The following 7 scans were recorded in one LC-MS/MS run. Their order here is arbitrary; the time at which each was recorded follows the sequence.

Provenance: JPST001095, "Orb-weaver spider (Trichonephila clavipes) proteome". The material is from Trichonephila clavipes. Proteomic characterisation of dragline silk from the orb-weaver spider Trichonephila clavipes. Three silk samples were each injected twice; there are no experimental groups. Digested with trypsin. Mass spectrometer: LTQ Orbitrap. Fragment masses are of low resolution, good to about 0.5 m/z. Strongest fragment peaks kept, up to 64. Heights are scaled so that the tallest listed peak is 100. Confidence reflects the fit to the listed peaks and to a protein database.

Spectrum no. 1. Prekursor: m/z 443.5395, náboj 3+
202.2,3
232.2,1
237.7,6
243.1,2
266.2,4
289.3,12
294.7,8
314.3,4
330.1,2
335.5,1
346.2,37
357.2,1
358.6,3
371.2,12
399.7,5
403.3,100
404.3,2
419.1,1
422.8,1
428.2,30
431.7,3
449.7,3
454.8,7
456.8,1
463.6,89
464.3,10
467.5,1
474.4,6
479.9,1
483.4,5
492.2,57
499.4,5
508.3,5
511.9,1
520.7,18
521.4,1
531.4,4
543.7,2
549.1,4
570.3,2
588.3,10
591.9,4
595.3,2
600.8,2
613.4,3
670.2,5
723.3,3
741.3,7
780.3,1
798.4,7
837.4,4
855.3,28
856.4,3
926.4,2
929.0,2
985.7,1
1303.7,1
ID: GAGGAGGGQGAGGAGGGGR (99%)
Fragment annotation:
232.2,y2
289.3,y3
346.2,y4
403.3,y5
202.2,y5^2
237.7,y6^2
531.4,y7
266.2,y7^2
588.3,y8
294.7,y8^2
358.6,y10^2
508.3,y14^2
243.1,b4
314.3,b5
371.2,b6
428.2,b7
613.4,b9
741.3,b11
798.4,b12
399.7,b12^2
855.3,b13
926.4,b14
463.6,b14^2
492.2,b15^2
520.7,b16^2
595.3,b9-H2O
723.3,b11-H2O
837.4,b13-H2O
454.8,b14-H2O^2
483.4,b15-H2O^2
404.3,y5 isotope
856.4,b13 isotope
RT (min): 37.4

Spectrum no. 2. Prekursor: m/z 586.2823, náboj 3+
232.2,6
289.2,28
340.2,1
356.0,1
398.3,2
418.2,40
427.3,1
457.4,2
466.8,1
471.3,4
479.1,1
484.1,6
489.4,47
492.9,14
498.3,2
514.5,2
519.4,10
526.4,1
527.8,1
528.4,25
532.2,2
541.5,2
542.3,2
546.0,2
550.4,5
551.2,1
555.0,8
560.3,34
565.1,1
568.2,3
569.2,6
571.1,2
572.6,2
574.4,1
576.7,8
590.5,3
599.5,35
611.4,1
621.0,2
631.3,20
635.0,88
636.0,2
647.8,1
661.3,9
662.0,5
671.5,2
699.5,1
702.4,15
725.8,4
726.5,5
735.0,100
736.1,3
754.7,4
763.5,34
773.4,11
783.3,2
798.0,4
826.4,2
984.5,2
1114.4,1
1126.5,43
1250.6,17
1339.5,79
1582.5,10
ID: GRGPGGESGASAAAAAAEGGR (99%)
Fragment annotation:
232.2,y2
289.2,y3
418.2,y4
489.4,y5
560.3,y6
631.3,y7
702.4,y8
773.4,y9
984.5,b12
528.4,b13^2
1126.5,b14
599.5,b15^2
635.0,b16^2
1339.5,b17
735.0,b18^2
763.5,b19^2
1582.5,b20
471.3,y5-H2O
542.3,y6-H2O
519.4,b13-H2O^2
555.0,b14-H2O^2
1250.6,b16-H2O
661.3,b17-H2O^2
725.8,b18-H2O^2
492.9,b12^2 or y12-H2O^2
RT (min): 54.8

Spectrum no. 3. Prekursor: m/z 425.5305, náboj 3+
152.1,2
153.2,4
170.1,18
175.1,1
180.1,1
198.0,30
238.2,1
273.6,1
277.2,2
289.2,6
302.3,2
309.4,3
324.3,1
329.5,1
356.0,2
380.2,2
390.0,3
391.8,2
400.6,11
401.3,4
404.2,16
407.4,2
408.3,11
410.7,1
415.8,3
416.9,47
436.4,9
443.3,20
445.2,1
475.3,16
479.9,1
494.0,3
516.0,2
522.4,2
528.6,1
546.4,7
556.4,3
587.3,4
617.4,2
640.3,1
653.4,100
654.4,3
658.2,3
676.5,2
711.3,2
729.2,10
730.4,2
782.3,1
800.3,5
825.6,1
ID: GGDSGAAAAAAADGGR (99%)
Fragment annotation:
289.2,y3
404.2,y4
475.3,y5
546.4,y6
309.4,y7^2
380.2,y9^2
415.8,y10^2
587.3,b8
658.2,b9
729.2,b10
800.3,b11
400.6,b11^2
436.4,b12^2
494.0,b13^2
522.4,b14^2
RT (min): 46.1

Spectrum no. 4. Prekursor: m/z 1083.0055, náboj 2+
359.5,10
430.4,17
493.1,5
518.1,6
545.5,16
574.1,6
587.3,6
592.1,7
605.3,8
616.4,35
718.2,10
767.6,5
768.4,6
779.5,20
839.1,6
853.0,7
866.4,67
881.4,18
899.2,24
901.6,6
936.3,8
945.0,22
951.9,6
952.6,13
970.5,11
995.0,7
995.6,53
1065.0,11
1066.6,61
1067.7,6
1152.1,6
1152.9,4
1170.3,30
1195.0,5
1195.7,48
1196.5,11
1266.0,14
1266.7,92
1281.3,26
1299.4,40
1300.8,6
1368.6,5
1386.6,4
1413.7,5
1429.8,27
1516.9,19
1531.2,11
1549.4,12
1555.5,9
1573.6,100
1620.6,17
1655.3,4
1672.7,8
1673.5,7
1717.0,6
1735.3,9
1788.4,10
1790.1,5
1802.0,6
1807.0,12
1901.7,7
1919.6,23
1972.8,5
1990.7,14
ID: YISEVGSYAEAESYADALAR (99%)
Fragment annotation:
359.5,y3
430.4,y4
545.5,y5
616.4,y6
779.5,y7
866.4,y8
995.6,y9
1066.6,y10
1195.7,y11
1266.7,y12
1429.8,y13
1516.9,y14
1573.6,y15
1672.7,y16
1802.0,y17
901.6,y17^2
945.0,y18^2
493.1,b4
592.1,b5
899.2,b8
970.5,b9
1170.3,b11
1299.4,b12
1386.6,b13
1620.6,b15
1807.0,b17
718.2,b7-H2O
881.4,b8-H2O
952.6,b9-H2O
1368.6,b13-H2O
1972.8,b19-H2O
1067.7,y10 isotope
1196.5,y11 isotope
1673.5,y16 isotope
RT (min): 110.3

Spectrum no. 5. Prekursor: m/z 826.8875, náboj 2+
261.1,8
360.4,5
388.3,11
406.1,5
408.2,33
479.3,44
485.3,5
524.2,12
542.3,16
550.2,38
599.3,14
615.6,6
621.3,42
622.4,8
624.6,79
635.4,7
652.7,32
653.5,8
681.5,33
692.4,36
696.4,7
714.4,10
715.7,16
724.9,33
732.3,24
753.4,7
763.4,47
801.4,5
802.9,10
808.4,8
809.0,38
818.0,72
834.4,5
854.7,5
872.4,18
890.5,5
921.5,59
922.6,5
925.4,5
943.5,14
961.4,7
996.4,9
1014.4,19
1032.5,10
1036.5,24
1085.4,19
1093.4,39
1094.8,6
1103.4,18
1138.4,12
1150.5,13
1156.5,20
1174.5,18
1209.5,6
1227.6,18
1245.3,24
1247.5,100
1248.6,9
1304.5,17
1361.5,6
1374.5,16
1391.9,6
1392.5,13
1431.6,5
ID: FGSGGPGGDSAAAAAAFGGK (99%)
Fragment annotation:
261.1,y3
408.2,y4
479.3,y5
550.2,y6
621.3,y7
692.4,y8
763.4,y9
834.4,y10
921.5,y11
1036.5,y12
1093.4,y13
1150.5,y14
1247.5,y15
624.6,y15^2
1304.5,y16
652.7,y16^2
1361.5,y17
681.5,y17^2
724.9,y18^2
753.4,y19^2
406.1,b5
732.3,b9
890.5,b11
961.4,b12
1032.5,b13
1103.4,b14
1174.5,b15
1392.5,b17
485.3,b6-H2O
542.3,b7-H2O
599.3,b8-H2O
714.4,b9-H2O
801.4,b10-H2O
872.4,b11-H2O
943.5,b12-H2O
1014.4,b13-H2O
1085.4,b14-H2O
1156.5,b15-H2O
1227.6,b16-H2O
818.0,prec-H2O^2
622.4,y7 isotope
922.6,y11 isotope
1248.6,y15 isotope
RT (min): 74.5

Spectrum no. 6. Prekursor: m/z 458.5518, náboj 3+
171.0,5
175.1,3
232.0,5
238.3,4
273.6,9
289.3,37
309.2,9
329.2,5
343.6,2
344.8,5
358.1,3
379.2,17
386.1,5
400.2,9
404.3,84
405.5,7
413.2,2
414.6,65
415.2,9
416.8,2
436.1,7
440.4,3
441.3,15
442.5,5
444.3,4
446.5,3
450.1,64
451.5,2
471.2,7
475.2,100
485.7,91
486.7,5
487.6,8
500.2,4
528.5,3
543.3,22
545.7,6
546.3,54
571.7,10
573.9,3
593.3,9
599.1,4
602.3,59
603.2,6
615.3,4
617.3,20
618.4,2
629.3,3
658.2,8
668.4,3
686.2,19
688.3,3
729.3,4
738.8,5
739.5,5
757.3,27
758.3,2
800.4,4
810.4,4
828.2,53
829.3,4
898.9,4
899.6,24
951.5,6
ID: GLGGDSGAAAAAADGGR (99%)
Fragment annotation:
175.1,y1
289.3,y3
404.3,y4
475.2,y5
546.3,y6
273.6,y6^2
617.3,y7
309.2,y7^2
688.3,y8
344.8,y8^2
444.3,y11^2
573.9,y14^2
602.3,y15^2
171.0,b2
400.2,b5
615.3,b8
686.2,b9
757.3,b10
379.2,b10^2
828.2,b11
414.6,b11^2
899.6,b12
450.1,b12^2
485.7,b13^2
543.3,b14^2
571.7,b15^2
593.3,y15-H2O^2
441.3,b12-H2O^2
405.5,y4 isotope
618.4,y7 isotope
758.3,b10 isotope
829.3,b11 isotope
RT (min): 55.8

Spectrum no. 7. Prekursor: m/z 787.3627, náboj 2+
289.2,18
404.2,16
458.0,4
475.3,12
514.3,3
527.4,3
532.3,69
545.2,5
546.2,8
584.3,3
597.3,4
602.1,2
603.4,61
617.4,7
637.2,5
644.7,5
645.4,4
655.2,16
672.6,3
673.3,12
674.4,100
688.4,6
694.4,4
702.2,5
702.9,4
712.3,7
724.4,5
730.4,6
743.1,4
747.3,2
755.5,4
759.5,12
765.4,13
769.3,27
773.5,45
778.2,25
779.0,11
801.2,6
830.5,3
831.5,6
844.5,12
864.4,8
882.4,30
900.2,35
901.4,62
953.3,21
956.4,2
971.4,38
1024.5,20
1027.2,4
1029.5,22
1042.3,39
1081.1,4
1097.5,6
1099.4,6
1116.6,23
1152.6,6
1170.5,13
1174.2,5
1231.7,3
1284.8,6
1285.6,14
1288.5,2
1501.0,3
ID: GLDGDSGAGAVAAGADGGR (99%)
Fragment annotation:
289.2,y3
404.2,y4
475.3,y5
532.3,y6
603.4,y7
674.4,y8
773.5,y9
844.5,y10
901.4,y11
1029.5,y13
1116.6,y14
1231.7,y15
1288.5,y16
545.2,b6
602.1,b7
673.3,b8
730.4,b9
971.4,b12
1170.5,b15
1285.6,b16
514.3,y6-H2O
755.5,y9-H2O
527.4,b6-H2O
584.3,b7-H2O
655.2,b8-H2O
712.3,b9-H2O
882.4,b11-H2O
953.3,b12-H2O
1024.5,b13-H2O
1152.6,b15-H2O
778.2,prec-H2O^2
RT (min): 59.1